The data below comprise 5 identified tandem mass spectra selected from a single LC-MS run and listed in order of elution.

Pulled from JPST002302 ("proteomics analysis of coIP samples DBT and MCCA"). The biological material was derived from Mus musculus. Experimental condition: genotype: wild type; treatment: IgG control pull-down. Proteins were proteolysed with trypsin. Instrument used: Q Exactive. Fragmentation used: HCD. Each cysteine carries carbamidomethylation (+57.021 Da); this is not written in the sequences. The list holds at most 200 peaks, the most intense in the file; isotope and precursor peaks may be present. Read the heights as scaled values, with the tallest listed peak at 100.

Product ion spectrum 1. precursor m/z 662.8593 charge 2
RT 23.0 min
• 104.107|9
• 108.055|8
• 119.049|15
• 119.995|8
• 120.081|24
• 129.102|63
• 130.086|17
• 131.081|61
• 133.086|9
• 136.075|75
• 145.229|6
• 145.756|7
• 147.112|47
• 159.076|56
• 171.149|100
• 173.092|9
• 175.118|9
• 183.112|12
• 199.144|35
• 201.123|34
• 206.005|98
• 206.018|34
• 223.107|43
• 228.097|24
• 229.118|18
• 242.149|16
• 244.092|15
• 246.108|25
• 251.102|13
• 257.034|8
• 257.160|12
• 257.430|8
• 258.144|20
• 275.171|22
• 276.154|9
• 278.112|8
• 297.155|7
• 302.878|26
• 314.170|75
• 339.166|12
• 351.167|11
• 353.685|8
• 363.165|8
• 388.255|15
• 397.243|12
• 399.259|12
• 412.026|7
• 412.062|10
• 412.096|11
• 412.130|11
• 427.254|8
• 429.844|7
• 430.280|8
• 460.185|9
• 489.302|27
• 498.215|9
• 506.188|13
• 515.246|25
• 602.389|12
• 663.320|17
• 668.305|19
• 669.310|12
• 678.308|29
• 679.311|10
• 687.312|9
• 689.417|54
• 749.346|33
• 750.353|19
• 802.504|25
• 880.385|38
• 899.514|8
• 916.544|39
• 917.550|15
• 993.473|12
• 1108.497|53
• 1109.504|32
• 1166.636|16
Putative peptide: SASYNLSLTLQK (confidence 99%)
Calculated monoisotopic mass: 1323.7034 Da
Mass error: +0.5 ppm
Bonds covered: 10 of 11
Source protein: LIM domain-binding protein 3 (Ldb3, Q9JKS4)
Location: 71-82
Peak labels:
129.102,y_1-H2O
130.086,y_1-NH3
131.081,a_2
136.075,imm. Y
147.112,y_1
159.076,b_2
228.097,b_3-H2O
246.108,b_3
257.160,y_2-H2O
258.144,y_2-NH3
275.171,y_2
388.255,y_3
489.302,y_4
506.188,b_5-NH3
602.389,y_5
689.417,y_6
802.504,y_7
899.514,y_8-NH3
916.544,y_8
917.550,y_8 isotope
1166.636,y_10

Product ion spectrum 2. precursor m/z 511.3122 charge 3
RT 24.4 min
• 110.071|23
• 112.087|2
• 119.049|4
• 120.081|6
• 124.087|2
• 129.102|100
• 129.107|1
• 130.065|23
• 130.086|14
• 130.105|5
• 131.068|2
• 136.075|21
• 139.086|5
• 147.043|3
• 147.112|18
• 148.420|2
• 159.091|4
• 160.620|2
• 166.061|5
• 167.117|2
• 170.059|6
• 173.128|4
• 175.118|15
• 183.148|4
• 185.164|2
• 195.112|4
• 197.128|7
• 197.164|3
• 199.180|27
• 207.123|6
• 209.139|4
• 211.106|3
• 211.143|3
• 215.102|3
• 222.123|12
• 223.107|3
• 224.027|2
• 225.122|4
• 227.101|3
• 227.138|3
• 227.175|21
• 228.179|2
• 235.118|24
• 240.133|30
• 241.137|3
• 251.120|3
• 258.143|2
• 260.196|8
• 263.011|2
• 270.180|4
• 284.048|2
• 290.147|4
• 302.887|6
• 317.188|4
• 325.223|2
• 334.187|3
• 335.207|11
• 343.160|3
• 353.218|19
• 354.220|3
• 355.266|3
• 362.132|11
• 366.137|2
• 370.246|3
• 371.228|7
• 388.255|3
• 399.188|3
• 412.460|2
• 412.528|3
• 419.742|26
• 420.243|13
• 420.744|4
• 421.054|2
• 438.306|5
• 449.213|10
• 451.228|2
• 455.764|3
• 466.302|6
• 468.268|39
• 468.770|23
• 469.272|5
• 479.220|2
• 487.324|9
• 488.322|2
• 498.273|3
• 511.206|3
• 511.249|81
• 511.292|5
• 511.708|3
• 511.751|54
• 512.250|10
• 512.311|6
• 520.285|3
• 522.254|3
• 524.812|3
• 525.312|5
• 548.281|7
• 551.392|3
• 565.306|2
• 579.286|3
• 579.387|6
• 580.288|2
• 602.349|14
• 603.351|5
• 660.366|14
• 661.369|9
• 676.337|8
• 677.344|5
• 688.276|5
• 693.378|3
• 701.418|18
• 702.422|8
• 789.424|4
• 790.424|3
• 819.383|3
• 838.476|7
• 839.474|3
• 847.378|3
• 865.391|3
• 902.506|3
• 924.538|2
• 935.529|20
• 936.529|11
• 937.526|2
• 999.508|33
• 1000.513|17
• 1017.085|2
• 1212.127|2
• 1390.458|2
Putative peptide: EKLILPHVDVQLK (confidence 99%)
Calculated monoisotopic mass: 1530.9134 Da
Mass error: +0.9 ppm
Bonds covered: 11 of 12
Source protein: Isocitrate dehydrogenase [NADP], mitochondrial (Idh2, P54071)
Location: 68-80
Peak labels:
110.071,imm. H
129.102,y_1-H2O
130.086,y_1-NH3
147.112,y_1
240.133,b_2-H2O
241.137,b_2-H2O isotope
258.143,b_2
260.196,y_2
334.187,internal PHV
343.160,internal DVQ
353.218,b_3-H2O
354.220,b_3-H2O isotope
370.246,y_3-H2O
371.228,b_3
388.255,y_3
419.742,y_7 2+
420.243,y_7 2+ isotope
420.744,y_7 2+ 2nd isotope
449.213,internal PHVD
451.228,internal HVDV
466.302,b_4-H2O
468.268,y_8 2+
468.770,y_8 2+ isotope
469.272,y_8 2+ 2nd isotope
487.324,y_4
524.812,y_9 2+
548.281,internal PHVDV
579.387,b_5-H2O
602.349,y_5
603.351,y_5 isotope
676.337,internal PHVDVQ
677.344,internal PHVDVQ isotope
701.418,y_6
702.422,y_6 isotope
838.476,y_7
839.474,y_7 isotope
935.529,y_8
936.529,y_8 isotope
937.526,y_8 2nd isotope

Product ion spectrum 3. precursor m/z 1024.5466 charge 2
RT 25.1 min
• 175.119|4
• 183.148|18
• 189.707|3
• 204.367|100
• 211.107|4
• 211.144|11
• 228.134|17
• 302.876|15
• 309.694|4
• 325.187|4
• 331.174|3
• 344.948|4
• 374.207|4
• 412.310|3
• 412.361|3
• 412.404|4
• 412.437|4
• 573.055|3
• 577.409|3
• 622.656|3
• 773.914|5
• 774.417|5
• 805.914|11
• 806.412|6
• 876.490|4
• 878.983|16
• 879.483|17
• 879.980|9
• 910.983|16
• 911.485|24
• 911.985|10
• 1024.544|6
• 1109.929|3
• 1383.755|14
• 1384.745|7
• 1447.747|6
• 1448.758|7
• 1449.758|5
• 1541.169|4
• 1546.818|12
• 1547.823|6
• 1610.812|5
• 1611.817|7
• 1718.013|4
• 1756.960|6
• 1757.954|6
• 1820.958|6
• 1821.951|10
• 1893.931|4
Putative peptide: VQPIYGGTNEIM(+15.99)KELIAR (confidence 90%)
Calculated monoisotopic mass: 2047.0772 Da
Mass error: +0.7 ppm
Bonds covered: 5 of 17
Source protein: Long-chain specific acyl-CoA dehydrogenase, mitochondrial (Acadl, P51174)
Location: 407-424
Peak labels:
175.119,y_1
211.107,b_2-NH3
228.134,b_2
325.187,b_3
374.207,internal PIY
773.914,y_14-CH4SO 2+
774.417,y_14-CH4SO 2+ isotope
805.914,y_14 2+
806.412,y_14 2+ isotope
876.490,y_7
878.983,y_16-CH4SO 2+
879.483,y_16-CH4SO 2+ isotope
879.980,y_16-CH4SO 2+ 2nd isotope
910.983,y_16 2+
911.485,y_16 2+ isotope
911.985,y_16 2+ 2nd isotope
1024.544,prec 2+
1383.755,y_13-CH4SO
1546.818,y_14-CH4SO
1547.823,y_14-CH4SO isotope
1610.812,y_14
1611.817,y_14 isotope
1756.960,y_16-CH4SO
1757.954,y_16-CH4SO isotope
1820.958,y_16
1821.951,y_16 isotope

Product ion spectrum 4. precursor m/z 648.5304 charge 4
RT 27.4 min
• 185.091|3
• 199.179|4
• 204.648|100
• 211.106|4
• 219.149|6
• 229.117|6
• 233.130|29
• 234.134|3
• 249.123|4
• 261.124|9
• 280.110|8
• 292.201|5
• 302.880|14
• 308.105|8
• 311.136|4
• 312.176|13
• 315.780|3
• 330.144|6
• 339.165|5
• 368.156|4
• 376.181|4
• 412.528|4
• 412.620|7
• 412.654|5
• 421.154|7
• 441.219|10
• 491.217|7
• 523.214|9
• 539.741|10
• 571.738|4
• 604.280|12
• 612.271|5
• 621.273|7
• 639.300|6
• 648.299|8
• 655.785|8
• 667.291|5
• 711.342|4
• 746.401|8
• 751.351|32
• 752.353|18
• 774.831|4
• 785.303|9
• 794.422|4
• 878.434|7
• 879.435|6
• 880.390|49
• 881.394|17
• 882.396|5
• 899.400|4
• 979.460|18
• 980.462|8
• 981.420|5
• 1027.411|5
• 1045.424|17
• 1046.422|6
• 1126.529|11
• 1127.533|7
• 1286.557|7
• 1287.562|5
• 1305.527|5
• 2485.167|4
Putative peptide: M(+15.99)ITEHTSNDPYCFVEFYEHR (confidence 99%)
Calculated monoisotopic mass: 2590.0893 Da
Mass error: +1.2 ppm
Bonds covered: 12 of 19
Source protein: Nucleolysin TIAR (Tial1, Q921W2)
Location: 40-59
Peak labels:
211.106,internal VE-H2O
229.117,internal VE
233.130,a_2
234.134,a_2 isotope
261.124,b_2
280.110,internal CF-CO
308.105,internal CF
311.136,internal FY
312.176,y_2
368.156,internal TEH
376.181,y_5 2+
421.154,internal PYC
441.219,y_3
491.217,b_4
523.214,b_9 2+
571.738,b_10 2+
604.280,y_4
667.291,internal PYCFV
751.351,y_5
752.353,b_7-CH4SO
880.390,y_6
881.394,y_6 isotope
882.396,y_6 2nd isotope
979.460,y_7
980.462,y_7 isotope
981.420,b_9-CH4SO
1027.411,b_9-H2O
1045.424,b_9
1046.422,b_9 isotope
1126.529,y_8
1127.533,y_8 isotope
1286.557,y_9
1287.562,y_9 isotope
1305.527,b_11

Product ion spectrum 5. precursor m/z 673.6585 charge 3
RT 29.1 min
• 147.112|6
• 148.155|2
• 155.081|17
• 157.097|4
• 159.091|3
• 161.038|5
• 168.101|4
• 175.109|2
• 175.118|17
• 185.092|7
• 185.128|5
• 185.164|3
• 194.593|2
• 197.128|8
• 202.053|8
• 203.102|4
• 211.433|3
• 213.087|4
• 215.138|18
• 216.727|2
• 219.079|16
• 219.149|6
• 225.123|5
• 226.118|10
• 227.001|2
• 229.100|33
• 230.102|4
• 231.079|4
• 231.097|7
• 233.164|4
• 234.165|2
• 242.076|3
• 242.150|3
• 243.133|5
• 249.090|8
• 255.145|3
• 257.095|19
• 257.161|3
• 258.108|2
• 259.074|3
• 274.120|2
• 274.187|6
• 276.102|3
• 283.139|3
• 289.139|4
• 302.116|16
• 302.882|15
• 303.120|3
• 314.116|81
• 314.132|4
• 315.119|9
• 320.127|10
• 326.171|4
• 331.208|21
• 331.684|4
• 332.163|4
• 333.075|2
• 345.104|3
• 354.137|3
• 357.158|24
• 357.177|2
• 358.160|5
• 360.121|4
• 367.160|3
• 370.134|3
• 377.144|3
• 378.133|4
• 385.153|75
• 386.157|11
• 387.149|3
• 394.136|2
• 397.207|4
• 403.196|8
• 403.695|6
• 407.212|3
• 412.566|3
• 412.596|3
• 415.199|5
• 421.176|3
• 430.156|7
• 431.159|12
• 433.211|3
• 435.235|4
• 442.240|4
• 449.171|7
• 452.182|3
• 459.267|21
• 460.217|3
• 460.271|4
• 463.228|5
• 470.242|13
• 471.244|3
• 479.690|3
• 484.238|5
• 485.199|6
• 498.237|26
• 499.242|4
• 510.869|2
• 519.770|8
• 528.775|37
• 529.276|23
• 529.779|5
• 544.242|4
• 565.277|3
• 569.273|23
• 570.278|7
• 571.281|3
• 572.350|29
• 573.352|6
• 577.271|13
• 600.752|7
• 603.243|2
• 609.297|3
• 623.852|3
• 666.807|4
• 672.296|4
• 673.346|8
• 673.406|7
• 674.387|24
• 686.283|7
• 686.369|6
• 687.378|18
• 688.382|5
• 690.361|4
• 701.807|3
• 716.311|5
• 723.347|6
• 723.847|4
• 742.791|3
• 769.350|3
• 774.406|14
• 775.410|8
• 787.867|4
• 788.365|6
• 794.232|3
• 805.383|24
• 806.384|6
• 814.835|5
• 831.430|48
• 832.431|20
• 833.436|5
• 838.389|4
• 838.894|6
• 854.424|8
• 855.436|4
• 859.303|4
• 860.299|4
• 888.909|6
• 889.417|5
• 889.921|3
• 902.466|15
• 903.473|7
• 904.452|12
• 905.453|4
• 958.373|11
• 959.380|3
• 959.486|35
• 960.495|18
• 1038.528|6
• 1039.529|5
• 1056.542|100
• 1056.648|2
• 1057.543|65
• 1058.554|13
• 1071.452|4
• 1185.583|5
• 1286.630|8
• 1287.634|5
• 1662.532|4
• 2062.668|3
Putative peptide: CIGAIAM(+15.99)TEPGAGSDLQGVR (confidence 99%)
Calculated monoisotopic mass: 2017.9561 Da
Mass error: -1.2 ppm
Bonds covered: 14 of 19
Source protein: Long-chain specific acyl-CoA dehydrogenase, mitochondrial (Acadl, P51174)
Location: 166-185
Peak labels:
175.118,y_1
226.118,internal PGA
242.150,internal IGA
257.161,y_2-NH3
274.120,b_2
274.187,y_2
283.139,internal PGAG
302.116,internal AM(+15.99)T-H2O
303.120,internal AM(+15.99)T-H2O isotope
320.127,internal AM(+15.99)T
331.208,y_3
332.163,internal IAM(+15.99)
357.177,internal DLQ
360.121,internal M(+15.99)TE-H2O
378.133,internal M(+15.99)TE
407.212,y_8-H2O 2+
433.211,internal IAM(+15.99)T
442.240,y_4-NH3
449.171,internal AM(+15.99)TE
459.267,y_4
460.271,y_4 isotope
485.199,internal PGAGSD
519.770,y_11-H2O 2+
528.775,y_11 2+
529.276,y_11 2+ isotope
529.779,y_11 2+ 2nd isotope
572.350,y_5
573.352,y_5 isotope
687.378,y_6
688.382,y_6 isotope
774.406,y_7
775.410,y_7 isotope
831.430,y_8
832.431,y_8 isotope
833.436,y_8 2nd isotope
902.466,y_9
903.473,y_9 isotope
959.486,y_10
960.495,y_10 isotope
1038.528,y_11-H2O
1039.529,y_11-H2O isotope
1056.542,y_11
1057.543,y_11 isotope
1058.554,y_11 2nd isotope
1185.583,y_12
1286.630,y_13
1287.634,y_13 isotope